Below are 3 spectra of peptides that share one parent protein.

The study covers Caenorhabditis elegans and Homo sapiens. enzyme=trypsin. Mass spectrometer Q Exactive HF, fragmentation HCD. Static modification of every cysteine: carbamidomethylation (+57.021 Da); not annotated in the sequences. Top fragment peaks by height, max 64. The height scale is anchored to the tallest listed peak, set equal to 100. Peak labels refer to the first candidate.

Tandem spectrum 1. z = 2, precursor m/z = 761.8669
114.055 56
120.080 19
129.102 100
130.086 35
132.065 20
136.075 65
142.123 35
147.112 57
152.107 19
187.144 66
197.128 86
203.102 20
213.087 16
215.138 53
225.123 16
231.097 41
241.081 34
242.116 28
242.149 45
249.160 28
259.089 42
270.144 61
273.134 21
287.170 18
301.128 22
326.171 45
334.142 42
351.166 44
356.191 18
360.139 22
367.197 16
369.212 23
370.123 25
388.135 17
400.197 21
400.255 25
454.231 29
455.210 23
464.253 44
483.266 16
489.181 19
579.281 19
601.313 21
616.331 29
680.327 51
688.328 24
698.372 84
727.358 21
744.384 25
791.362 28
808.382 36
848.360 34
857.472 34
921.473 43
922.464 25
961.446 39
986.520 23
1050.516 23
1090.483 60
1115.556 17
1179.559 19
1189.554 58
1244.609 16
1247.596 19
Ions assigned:
147.11  y(1) +K
351.17  y(3) +GM(ox)
464.25  y(4) +L
579.28  y(5) +D
680.33  y(6) +T
808.38  y(7) +Q
921.47  y(8) +L
1050.52  y(9) +E
1179.56  y(10) +E
215.14  b(2) +LT
129.10  y(1)-H2O
130.09  y(1)-NH3
287.17  y(3)-CH4SO
334.14  y(3)-NH3
400.26  y(4)-CH4SO
616.33  y(6)-CH4SO
744.38  y(7)-CH4SO
791.36  y(7)-NH3
857.47  y(8)-CH4SO
986.52  y(9)-CH4SO
1115.56  y(10)-CH4SO
197.13  b(2)-H2O
326.17  b(3)-H2O
455.21  b(4)-H2O
187.14  a(2)
360.14  TEE internal
370.12  EEE-H2O internal
388.14  EEE internal
489.18  TEEE internal
Candidate sequences:
  LTEEELQTDLGM(ox)K, 0.99

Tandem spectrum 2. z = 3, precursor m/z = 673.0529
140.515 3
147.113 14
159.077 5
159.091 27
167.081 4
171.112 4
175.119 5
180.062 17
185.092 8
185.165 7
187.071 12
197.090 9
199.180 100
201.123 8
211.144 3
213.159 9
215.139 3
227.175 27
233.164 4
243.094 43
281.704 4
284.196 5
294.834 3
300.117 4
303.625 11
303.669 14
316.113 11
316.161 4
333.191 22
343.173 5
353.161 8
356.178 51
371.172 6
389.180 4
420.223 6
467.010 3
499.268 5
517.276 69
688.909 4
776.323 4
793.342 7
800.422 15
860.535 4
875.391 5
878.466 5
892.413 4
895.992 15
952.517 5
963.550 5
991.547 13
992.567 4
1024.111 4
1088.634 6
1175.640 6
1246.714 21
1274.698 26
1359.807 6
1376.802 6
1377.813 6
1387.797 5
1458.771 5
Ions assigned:
147.11  y(1) +K
333.19  y(2) +W
420.22  y(3) +S
517.28  y(4) +P
800.42  y(7) +PSV
1376.80  y(12)
688.91  y(12)++
895.99  y(16)++
227.18  b(2) +LL
284.20  b(3) +G
991.55  b(9)
316.16  y(2)-NH3
499.27  y(4)-H2O
199.18  a(2)
159.08  GE-CO internal
167.08  PS-H2O internal
171.11  LG internal
185.09  PS internal
187.07  GE internal
211.14  PI internal
316.11  GEE internal
353.16  PSW-H2O internal
371.17  PSW internal
159.09  imm. W
1377.81  y(12) M+1
Candidate sequences:
  LLGEEVPRPILPSVPSWK, 0.99

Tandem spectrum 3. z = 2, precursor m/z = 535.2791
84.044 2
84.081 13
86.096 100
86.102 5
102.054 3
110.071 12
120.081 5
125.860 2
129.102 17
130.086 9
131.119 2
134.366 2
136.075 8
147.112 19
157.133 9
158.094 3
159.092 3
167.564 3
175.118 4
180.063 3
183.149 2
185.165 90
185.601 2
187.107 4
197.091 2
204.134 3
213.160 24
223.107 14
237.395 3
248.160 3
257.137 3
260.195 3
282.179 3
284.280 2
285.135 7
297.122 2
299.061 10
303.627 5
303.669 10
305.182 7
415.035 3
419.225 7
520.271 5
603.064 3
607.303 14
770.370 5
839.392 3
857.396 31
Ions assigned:
147.11  y(1) +K
248.16  y(2) +T
305.18  y(3) +G
419.23  y(4) +N
520.27  y(5) +T
607.30  y(6) +S
770.37  y(7) +Y
857.40  y(8) +S
213.16  b(2) +LV
129.10  y(1)-H2O
130.09  y(1)-NH3
839.39  y(8)-H2O
282.18  b(3)-H2O
185.17  a(2)
187.11  VS internal
84.08  imm. K-NH3
86.10  imm. L/I
136.08  imm. Y
Candidate sequences:
  LVSYSTNGTK, 0.99

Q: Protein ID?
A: NAD(+) hydrolase SARM1 (SARM1, Q6SZW1, Homo sapiens).

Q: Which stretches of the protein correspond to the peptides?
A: LVSYSTNGTK (377-386), LLGEEVPRPILPSVPSWK (396-413), LTEEELQTDLGMK (446-458).

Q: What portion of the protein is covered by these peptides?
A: 41 of 724 residues (6%).